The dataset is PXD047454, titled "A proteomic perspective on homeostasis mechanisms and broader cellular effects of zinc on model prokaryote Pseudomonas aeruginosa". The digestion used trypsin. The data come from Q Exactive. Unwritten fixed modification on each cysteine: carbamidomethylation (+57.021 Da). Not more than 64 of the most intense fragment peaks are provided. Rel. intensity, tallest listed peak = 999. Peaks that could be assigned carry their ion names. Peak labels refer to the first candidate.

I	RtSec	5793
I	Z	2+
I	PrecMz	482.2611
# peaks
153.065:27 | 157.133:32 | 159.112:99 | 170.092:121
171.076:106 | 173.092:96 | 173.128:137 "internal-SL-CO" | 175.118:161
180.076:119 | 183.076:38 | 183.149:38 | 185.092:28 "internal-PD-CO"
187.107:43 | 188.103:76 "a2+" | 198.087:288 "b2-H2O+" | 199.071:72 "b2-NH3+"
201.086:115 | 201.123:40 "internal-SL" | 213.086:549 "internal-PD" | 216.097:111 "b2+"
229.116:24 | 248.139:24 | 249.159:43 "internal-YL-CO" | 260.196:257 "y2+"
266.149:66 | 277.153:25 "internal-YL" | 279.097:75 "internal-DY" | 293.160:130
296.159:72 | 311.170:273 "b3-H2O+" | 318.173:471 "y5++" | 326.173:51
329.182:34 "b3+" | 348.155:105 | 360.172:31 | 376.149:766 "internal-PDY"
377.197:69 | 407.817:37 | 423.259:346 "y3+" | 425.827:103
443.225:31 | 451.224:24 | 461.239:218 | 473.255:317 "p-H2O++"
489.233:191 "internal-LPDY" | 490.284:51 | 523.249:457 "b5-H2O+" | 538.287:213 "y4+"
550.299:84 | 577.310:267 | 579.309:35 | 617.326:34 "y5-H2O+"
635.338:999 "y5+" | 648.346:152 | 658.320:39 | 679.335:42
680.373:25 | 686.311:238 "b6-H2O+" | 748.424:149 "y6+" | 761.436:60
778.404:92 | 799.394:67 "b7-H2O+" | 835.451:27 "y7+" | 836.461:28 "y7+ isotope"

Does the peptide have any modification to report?
None.

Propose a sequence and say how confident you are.
  QSLPDYLK, 0.99

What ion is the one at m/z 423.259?
For m/z 423.259, the assignment is y3+: the last 3 residues (YLK), charge 1+.

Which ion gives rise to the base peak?
The signal at m/z 635.338 corresponds to y5+, namely the last 5 residues (PDYLK), charge 1+.